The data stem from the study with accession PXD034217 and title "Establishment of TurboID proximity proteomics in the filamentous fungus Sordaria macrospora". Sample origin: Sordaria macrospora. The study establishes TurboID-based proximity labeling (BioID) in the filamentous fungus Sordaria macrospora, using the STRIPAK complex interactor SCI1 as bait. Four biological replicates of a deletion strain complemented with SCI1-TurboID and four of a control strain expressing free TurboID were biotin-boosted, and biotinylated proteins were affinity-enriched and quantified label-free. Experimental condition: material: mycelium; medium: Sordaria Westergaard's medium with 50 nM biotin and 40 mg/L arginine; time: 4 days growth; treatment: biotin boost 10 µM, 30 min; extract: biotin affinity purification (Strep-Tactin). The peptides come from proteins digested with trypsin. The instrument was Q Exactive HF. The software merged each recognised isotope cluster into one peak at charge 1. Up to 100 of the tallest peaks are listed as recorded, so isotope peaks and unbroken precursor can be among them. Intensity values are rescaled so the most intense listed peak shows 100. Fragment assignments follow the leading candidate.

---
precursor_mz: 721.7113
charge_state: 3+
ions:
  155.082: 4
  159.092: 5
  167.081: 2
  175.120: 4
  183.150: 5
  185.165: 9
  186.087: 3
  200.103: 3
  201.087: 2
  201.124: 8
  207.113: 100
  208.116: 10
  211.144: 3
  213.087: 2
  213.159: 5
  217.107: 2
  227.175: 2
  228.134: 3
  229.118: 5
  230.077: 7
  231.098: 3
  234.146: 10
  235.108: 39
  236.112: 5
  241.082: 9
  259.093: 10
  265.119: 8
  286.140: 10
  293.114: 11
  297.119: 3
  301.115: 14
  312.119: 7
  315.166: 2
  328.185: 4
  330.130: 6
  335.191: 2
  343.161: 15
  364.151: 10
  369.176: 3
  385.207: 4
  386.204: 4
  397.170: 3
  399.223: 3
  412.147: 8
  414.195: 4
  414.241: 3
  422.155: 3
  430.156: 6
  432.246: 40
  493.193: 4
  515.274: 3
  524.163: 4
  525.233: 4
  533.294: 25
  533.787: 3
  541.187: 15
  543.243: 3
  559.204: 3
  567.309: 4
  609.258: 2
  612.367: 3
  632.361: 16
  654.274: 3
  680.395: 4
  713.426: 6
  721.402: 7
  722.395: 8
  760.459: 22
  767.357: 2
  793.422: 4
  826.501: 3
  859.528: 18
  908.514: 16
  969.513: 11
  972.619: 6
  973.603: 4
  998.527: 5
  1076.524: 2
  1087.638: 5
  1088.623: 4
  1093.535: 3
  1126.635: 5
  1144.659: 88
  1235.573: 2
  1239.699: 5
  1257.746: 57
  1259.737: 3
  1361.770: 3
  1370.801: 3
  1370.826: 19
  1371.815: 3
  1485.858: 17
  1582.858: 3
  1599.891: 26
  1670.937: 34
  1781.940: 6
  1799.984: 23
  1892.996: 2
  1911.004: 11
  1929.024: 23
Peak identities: 234.146 -> y2; 335.191 -> y3; 432.246 -> y4; 533.294 -> y5; 632.361 -> y6; 760.459 -> y7; 859.528 -> y8; 972.619 -> y9; 1087.638 -> y10; 1144.659 -> y11; 1257.746 -> y12; 1370.826 -> y13; 1485.858 -> y14; 1599.891 -> y15; 1670.937 -> y16; 1799.984 -> y17; 1929.024 -> y18; 235.108 -> b2; 364.151 -> b3; 493.193 -> b4; 414.241 -> y4-H2O; 1582.858 -> y15-NH3; 1911.004 -> y18-H2O; 207.113 -> a2; 185.165 -> internal IV-CO; 186.087 -> internal AN; 201.087 -> internal EA; 201.124 -> internal VT; 213.159 -> internal IV; 227.175 -> internal LL; 229.118 -> internal DL; 230.077 -> internal ND; 231.098 -> internal EE-CO; 241.082 -> internal EE-H2O; 259.093 -> internal EE; 265.119 -> internal YE-CO; 286.140 -> internal LGD; 293.114 -> internal YE; 301.115 -> internal AND; 312.119 -> internal EEA-H2O; 328.185 -> internal DIV; 330.130 -> internal EEA; 343.161 -> internal NDL; 385.207 -> internal GDIV; 399.223 -> internal DLLG; 422.155 -> internal YEE; 430.156 -> internal EAND; 208.116 -> a2 M+1; 236.112 -> b2 M+1
Best candidate: AYEEANDLLGDIVKVTPTSK (0.99)
Theoretical neutral mass: 2162.1107 Da | Precursor mass error: +0.6 ppm | Intensity explained: 78% | Cleavages seen: 17 of 19 | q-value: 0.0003 | Protein match: Pyruvate carboxylase (SMACR_05967, A0A8S8ZUM7) | Order not shown by the fragments: A1-Y2, S19-K20